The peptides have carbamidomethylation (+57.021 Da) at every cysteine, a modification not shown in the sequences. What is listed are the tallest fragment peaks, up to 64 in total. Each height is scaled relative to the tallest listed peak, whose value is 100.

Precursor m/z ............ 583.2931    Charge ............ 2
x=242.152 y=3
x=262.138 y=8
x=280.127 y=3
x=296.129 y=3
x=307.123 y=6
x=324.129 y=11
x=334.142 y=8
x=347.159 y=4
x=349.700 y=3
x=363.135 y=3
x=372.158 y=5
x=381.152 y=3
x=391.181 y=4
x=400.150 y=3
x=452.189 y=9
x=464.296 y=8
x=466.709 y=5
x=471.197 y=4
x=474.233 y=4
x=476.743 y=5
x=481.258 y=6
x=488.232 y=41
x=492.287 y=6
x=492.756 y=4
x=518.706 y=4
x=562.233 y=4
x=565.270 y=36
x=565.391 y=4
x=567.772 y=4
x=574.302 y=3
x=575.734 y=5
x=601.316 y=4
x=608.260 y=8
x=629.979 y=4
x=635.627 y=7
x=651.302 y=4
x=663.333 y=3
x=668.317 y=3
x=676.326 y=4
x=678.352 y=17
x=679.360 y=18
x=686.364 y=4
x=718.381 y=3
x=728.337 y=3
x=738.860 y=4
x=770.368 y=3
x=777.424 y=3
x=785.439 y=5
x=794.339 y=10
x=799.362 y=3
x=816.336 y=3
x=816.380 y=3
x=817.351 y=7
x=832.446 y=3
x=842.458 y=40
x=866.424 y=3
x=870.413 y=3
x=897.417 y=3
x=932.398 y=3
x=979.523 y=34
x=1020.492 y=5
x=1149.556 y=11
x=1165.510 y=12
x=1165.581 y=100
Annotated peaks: 262.138: y2, 324.129: b3, 363.135: b4-H2O, 381.152: b4, 391.181: y3, 452.189: b5, 481.258: y9-H2O^2, 488.232: y4, 565.270: b6, 601.316: y5, 678.352: b7, 785.439: y7, 842.458: y8, 979.523: y9, 1165.581: precursor
Candidate sequences:
1. DAHGALIPEDK, 0.99
PTMs: none; Calculated mass: 1164.5775 Da; Mass error: -5.0 ppm; Intensity explained: 58%; Backbone bonds with an ion: 8 of 10; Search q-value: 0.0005

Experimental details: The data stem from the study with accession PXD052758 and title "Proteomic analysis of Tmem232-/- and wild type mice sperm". Sample source (organism): Mus musculus. Conditions of this sample: material: sperm from caudal epididymis; time: 8 weeks old; multiplexed genotypes: Tmem232 knockout and wild type. Protease: trypsin. Mass spectrometer used: timsTOF Pro. Charge deconvolution was applied to those fragments whose charge was readable.